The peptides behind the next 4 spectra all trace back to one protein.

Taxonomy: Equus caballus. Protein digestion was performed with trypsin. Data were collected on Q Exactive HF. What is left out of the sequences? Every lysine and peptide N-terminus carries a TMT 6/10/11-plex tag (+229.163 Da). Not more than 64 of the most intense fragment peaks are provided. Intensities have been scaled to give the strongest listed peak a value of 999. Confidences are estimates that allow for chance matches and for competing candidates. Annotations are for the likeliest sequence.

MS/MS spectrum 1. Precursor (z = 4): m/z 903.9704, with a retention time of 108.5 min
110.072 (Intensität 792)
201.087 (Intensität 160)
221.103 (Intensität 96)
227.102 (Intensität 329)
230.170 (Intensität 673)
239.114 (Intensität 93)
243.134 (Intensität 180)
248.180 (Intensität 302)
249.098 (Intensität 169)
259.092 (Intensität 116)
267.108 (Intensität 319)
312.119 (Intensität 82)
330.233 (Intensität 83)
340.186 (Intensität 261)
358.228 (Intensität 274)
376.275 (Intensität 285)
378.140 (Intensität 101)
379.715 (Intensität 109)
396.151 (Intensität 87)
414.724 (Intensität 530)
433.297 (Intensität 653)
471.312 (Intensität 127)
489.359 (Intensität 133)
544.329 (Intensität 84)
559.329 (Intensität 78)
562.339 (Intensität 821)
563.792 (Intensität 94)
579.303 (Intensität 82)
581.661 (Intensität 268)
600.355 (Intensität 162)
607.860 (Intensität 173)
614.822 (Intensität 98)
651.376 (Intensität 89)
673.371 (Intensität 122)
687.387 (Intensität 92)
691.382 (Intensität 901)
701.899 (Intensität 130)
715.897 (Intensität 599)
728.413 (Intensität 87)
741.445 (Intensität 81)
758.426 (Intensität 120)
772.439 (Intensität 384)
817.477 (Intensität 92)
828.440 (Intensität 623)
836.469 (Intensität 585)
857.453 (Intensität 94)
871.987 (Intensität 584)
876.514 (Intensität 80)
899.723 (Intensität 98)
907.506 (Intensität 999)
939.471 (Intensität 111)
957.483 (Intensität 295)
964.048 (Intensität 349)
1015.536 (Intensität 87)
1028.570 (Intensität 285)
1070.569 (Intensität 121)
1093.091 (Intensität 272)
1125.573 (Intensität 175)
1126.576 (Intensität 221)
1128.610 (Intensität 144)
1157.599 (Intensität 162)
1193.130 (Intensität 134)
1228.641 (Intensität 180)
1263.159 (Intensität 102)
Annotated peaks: 376.275 (y1 +K), 433.297 (y2 +G), 562.339 (y3 +E), 691.382 (y4 +E), 828.440 (y5 +H), 414.724 (y5++), 957.483 (y6 +E), 1070.569 (y7 +L), 1157.599 (y8 +S), 579.303 (y8++), 1228.641 (y9 +A), 614.822 (y9++), 358.228 (b1 +Q), 471.312 (b2 +I), 600.355 (b3 +E), 728.413 (b4 +Q), 857.453 (b5 +E), 607.860 (b6++ +K), 651.376 (b7++ +S), 715.897 (b8++ +E), 772.439 (b9++ +I), 836.469 (b10++ +Q), 871.987 (b11++ +A), 907.506 (b12++ +A), 964.048 (b13++ +L), 1028.570 (b14++ +E), 1093.091 (b15++ +E), 1128.610 (b16++ +A), 1193.130 (b17++ +E), 544.329 (y3-H2O), 673.371 (y4-H2O), 939.471 (y6-H2O), 1263.159 (b19-H2O++), 330.233 (a1), 899.723 (prec-NH3++++), 201.087 (internal EA), 239.114 (internal EH-CO), 243.134 (internal IE), 249.098 (internal EH-H2O), 259.092 (internal EE), 267.108 (internal EH), 378.140 (internal EHE-H2O), 396.151 (internal EHE), 110.072 (Imm-H), 230.170 (tag ion)
Peptide call: QIEQEKSEIQAALEEAEASLEHEEGK
Probability: 0.99

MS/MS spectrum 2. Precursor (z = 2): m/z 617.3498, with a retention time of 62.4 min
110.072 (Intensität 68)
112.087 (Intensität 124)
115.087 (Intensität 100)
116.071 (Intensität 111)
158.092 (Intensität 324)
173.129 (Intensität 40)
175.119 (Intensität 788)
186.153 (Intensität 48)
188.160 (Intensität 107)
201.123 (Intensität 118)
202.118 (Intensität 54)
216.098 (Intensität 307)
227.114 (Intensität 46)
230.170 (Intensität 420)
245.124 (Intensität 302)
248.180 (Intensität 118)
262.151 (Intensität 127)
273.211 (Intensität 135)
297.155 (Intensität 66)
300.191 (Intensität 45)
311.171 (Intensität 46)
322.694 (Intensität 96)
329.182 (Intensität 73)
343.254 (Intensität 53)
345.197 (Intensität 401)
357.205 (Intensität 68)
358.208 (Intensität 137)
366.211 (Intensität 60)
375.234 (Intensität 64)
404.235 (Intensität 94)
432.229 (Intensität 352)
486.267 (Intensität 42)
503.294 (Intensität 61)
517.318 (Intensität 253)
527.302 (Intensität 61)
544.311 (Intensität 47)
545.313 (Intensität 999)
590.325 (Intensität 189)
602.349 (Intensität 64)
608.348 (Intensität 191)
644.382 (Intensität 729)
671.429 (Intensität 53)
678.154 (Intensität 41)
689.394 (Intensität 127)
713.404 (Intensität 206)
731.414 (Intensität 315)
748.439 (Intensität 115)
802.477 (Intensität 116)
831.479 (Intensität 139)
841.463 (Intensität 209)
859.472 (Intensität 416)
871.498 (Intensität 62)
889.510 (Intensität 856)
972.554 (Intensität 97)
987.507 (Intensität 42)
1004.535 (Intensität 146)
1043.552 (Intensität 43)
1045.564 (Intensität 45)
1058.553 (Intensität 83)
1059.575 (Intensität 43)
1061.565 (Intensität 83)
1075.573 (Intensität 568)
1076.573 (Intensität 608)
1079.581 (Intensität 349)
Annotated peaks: 175.119 (y1 +R), 262.151 (y2 +S), 375.234 (y3 +L), 503.294 (y4 +Q), 590.325 (y5 +S), 689.394 (y6 +V), 802.477 (y7 +L), 889.510 (y8 +S), 345.197 (b1 +D), 432.229 (b2 +S), 545.313 (b3 +L), 644.382 (b4 +V), 731.414 (b5 +S), 859.472 (b6 +Q), 972.554 (b7 +L), 158.092 (y1-NH3), 245.124 (y2-NH3), 358.208 (y3-NH3), 486.267 (y4-NH3), 871.498 (y8-H2O), 527.302 (b3-H2O), 713.404 (b5-H2O), 841.463 (b6-H2O), 404.235 (a2), 517.318 (a3), 831.479 (a6), 608.348 (prec-H2O++), 173.129 (internal SL-CO), 201.123 (internal SL), 216.098 (internal SQ), 300.191 (internal SLV), 311.171 (internal SQL-H2O), 329.182 (internal SQL), 112.087 (Imm-R-NH3), 230.170 (tag ion)
Peptide call: DSLVSQLSR
Probability: 0.99

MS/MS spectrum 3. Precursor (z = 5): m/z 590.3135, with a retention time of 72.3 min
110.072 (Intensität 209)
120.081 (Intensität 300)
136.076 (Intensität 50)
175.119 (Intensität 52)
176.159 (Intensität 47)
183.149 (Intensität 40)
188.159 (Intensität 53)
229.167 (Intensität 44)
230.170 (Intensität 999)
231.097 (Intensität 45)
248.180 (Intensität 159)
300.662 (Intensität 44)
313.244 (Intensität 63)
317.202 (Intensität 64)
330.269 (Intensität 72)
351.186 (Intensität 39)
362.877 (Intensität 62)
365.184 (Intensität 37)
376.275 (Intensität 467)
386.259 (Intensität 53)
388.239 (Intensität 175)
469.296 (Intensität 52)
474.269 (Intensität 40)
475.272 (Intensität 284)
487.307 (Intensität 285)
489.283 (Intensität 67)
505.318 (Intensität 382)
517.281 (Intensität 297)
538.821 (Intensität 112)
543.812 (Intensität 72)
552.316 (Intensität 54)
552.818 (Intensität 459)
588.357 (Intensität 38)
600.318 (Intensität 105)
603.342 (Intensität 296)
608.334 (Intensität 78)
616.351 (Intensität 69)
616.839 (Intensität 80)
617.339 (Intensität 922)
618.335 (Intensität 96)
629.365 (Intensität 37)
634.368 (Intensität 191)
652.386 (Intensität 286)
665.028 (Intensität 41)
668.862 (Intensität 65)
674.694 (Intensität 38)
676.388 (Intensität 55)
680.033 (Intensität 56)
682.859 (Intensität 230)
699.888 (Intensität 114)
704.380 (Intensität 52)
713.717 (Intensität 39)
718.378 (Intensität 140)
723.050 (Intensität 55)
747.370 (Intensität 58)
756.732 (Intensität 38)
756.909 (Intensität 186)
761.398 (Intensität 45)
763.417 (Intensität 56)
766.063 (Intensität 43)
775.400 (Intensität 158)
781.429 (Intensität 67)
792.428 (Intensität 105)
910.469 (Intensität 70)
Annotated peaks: 376.275 (y1 +K), 505.318 (y2 +E), 652.386 (y3 +F), 781.429 (y4 +E), 910.469 (y5 +E), 634.368 (y6++ +K), 699.888 (y7++ +M), 756.909 (y8++ +N), 792.428 (y9++ +A), 317.202 (b1 +S), 388.239 (b2 +A), 517.281 (b3 +E), 618.335 (b4 +T), 747.370 (b5 +E), 552.818 (b6++ +K), 617.339 (b7++ +E), 682.859 (b8++ +M), 718.378 (b9++ +A), 775.400 (b10++ +N), 680.033 (b12+++ +MK), 723.050 (b13+++ +E), 766.063 (b14+++ +E), 487.307 (y2-H2O), 763.417 (y4-H2O), 600.318 (b4-H2O), 543.812 (b6-H2O++), 608.334 (b7-H2O++), 489.283 (a3), 231.097 (internal ET), 588.357 (internal TEK), 616.351 (internal EKE), 120.081 (Imm-F), 230.170 (tag ion)
Peptide call: SAETEKEMANMKEEFEK
Probability: 0.99

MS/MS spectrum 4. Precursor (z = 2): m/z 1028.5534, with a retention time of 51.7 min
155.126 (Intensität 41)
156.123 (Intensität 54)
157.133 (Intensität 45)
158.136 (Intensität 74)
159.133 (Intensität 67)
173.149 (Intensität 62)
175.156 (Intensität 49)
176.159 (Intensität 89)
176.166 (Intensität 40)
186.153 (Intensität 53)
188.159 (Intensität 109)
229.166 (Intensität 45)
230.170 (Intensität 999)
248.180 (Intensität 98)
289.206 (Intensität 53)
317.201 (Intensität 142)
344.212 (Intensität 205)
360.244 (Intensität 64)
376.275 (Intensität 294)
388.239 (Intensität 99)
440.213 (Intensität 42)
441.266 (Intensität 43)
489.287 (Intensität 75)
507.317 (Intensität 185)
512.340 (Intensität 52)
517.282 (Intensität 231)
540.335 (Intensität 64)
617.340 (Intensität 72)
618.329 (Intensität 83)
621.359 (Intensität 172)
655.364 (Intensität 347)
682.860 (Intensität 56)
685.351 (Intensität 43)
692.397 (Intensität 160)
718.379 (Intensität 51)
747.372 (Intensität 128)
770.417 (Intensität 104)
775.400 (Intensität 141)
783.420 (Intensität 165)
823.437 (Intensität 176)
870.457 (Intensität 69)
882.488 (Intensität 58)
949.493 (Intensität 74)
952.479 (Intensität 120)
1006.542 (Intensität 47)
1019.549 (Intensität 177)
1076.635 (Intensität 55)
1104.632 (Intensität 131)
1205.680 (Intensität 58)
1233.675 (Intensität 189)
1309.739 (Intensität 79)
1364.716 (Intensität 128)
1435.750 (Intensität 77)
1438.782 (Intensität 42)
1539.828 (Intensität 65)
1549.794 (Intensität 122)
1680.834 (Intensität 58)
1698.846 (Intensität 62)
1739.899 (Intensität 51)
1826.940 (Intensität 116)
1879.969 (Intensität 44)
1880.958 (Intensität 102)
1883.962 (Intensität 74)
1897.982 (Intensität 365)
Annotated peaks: 376.275 (y1 +K), 507.317 (y2 +M), 621.359 (y3 +N), 692.397 (y4 +A), 823.437 (y5 +M), 952.479 (y6 +E), 1309.739 (y7 +K), 1438.782 (y8 +E), 1539.828 (y9 +T), 770.417 (y9++), 1739.899 (y11 +AE), 870.457 (y11++), 317.201 (b1 +S), 388.239 (b2 +A), 517.282 (b3 +E), 618.329 (b4 +T), 747.372 (b5 +E), 1104.632 (b6 +K), 1233.675 (b7 +E), 617.340 (b7++), 1364.716 (b8 +M), 682.860 (b8++), 1435.750 (b9 +A), 718.379 (b9++), 1549.794 (b10 +N), 775.400 (b10++), 1680.834 (b11 +M), 289.206 (a1), 360.244 (a2), 489.287 (a3), 1076.635 (a6), 1205.680 (a7), 1019.549 (prec-H2O++), 230.170 (tag ion)
Peptide call: SAETEKEMANMK
Probability: 0.99

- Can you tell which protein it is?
  Myosin-1 (MYH1, Q8MJV0).